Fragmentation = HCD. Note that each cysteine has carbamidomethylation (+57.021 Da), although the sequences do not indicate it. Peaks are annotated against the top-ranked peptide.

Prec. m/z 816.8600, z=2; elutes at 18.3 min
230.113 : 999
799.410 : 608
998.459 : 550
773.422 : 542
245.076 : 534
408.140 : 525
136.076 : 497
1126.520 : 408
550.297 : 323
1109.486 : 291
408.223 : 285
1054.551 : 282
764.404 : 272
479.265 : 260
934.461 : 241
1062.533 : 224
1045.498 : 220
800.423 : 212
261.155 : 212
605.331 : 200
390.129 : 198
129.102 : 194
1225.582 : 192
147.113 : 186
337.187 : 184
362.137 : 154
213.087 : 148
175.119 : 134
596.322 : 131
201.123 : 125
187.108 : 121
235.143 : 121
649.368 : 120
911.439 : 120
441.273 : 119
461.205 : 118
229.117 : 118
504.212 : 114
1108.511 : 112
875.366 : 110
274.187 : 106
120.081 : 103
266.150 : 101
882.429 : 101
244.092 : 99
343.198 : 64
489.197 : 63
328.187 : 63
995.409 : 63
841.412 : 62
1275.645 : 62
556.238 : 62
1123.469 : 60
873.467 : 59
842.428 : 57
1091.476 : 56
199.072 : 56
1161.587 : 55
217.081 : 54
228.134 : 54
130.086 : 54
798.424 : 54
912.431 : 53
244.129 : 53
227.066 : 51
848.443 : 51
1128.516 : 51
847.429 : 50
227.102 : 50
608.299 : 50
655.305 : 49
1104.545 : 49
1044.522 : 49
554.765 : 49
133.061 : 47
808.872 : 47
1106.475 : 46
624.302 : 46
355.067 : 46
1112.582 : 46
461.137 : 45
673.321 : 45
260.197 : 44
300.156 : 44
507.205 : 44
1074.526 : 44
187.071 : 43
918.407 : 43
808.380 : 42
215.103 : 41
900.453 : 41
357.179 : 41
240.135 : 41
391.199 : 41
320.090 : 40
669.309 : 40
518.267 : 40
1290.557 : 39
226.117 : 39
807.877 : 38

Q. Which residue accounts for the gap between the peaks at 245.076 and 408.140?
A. The residue mass of tyrosine (Y) is 163.063, which matches the gap of 163.064.

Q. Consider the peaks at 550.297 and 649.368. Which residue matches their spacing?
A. The spacing comes out at 99.071. That corresponds to valine (V), residue mass 99.068.

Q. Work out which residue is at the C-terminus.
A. Residue: lysine (K).

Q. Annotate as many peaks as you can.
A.
  120.08 immonium F
  129.10 y1-H2O
  130.09 y1-NH3
  136.08 immonium Y
  147.11 y1
  187.11 int DV-CO
  215.10 int DV
  217.08 a2
  227.07 b2-H2O
  228.13 int VQ
  244.13 y2-NH3
  245.08 b2
  261.16 y2
  357.18 int DVAA
  362.14 int M[+15.9949]DV
  390.13 b3-H2O
  391.20 y3-NH3
  408.14 b3
  408.22 y3
  479.27 y4
  489.20 b4-H2O
  507.21 b4
  550.30 y5
  554.77 y10-H2O^2+
  649.37 y6
  847.43 y8-CH4SO
  911.44 y8
  934.46 y9-CH4SO
  998.46 y9
  1108.51 y10-H2O
  1109.49 y10-NH3
  1126.52 y10
  1161.59 y11-CH4SO
  1225.58 y11

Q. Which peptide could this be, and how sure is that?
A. {"EDYVQSM[+15.9949]DVAAFNK": 0.99}

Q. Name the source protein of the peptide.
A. Elongation factor 1-beta (EEF1B2, P24534), residues 211 to 224.

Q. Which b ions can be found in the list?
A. b2, b3 and b4.